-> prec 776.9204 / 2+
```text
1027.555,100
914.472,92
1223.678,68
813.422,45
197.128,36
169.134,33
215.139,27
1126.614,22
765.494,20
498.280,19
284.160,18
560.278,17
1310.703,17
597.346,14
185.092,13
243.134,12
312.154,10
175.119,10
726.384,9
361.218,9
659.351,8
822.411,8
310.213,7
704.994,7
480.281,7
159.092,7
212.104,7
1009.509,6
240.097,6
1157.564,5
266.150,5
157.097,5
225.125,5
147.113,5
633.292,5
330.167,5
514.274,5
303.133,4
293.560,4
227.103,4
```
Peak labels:
ion	m/z
y1 +R	175.12
y3 +SV	361.22
y4 +H	498.28
y5 +V	597.35
y6 +E	726.38
y7 +S	813.42
y8 +T	914.47
y9 +L	1027.56
y9²⁺	514.27
y10 +V	1126.61
y11 +P	1223.68
y12 +S	1310.70
b2 +EL	243.13
b3 +S	330.17
b2-H2O	225.13
b3-H2O	312.15
a2	215.14
internal-SP-CO	157.10
internal-PV-CO	169.13
internal-SP	185.09
internal-PV	197.13
internal-SPV-H2O	266.15
internal-SPV	284.16
internal-PVL	310.21
Best match: ELSPVLTSEVHSVR (confidence 99%)
Mods: none
Molecular formula: C67H113N19O23
Monoisotopic mass: 1551.8257 Da
Share of listed intensity explained: 83%
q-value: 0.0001
Protein: Integrator complex subunit 13 (INTS13, Q9NVM9)
Residues: 225-238
Order not shown by the fragments: E1-L2, S12-V13

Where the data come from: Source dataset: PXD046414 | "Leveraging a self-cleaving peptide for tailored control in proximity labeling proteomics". Sample species: Homo sapiens. Conditions of this sample: material: cells; extract: streptavidin pull-down of biotinylated proteins. The peptides come from proteins digested with trypsin. Acquisition was done on Q Exactive HF. The software merged each recognised isotope cluster into one peak at charge 1.